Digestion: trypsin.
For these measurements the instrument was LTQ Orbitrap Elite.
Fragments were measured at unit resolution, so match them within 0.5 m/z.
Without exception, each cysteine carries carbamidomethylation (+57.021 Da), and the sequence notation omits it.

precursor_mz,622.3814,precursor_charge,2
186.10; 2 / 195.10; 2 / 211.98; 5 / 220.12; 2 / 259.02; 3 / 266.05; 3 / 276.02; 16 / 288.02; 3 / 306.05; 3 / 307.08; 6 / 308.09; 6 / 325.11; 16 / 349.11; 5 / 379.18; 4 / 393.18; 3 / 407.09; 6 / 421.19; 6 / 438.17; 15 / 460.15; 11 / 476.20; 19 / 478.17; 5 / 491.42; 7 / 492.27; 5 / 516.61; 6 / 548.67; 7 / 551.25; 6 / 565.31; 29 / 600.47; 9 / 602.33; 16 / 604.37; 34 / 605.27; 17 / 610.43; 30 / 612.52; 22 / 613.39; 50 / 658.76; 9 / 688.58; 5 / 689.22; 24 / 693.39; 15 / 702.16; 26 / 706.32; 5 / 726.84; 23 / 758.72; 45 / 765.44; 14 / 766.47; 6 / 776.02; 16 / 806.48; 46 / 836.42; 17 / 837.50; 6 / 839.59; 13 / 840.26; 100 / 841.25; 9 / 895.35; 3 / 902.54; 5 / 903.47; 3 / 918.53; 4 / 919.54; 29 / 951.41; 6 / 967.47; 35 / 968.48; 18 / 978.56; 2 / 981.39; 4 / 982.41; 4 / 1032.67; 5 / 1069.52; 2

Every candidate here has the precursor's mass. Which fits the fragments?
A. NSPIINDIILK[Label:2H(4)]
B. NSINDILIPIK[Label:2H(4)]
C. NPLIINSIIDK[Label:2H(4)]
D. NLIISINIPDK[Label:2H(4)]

(C)
Matched b and y fragment ions: 2 for A, 1 for B, 15 for C and 5 for D.

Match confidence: 0.99
Marked peaks: {"195.10": "b2-NH3", "211.98": "b2", "266.05": "y2", "307.08": "b3-H2O", "308.09": "b3-NH3", "325.11": "b3", "379.18": "y3", "421.19": "b4-NH3", "438.17": "b4", "460.15": "y8^2", "492.27": "y4", "551.25": "b5", "565.31": "y10^2", "613.39": "precursor-H2O^2", "693.39": "y6", "806.48": "y7", "902.54": "y8-NH3", "903.47": "y8-NH3 13C", "919.54": "y8", "978.56": "b9", "1032.67": "y9"}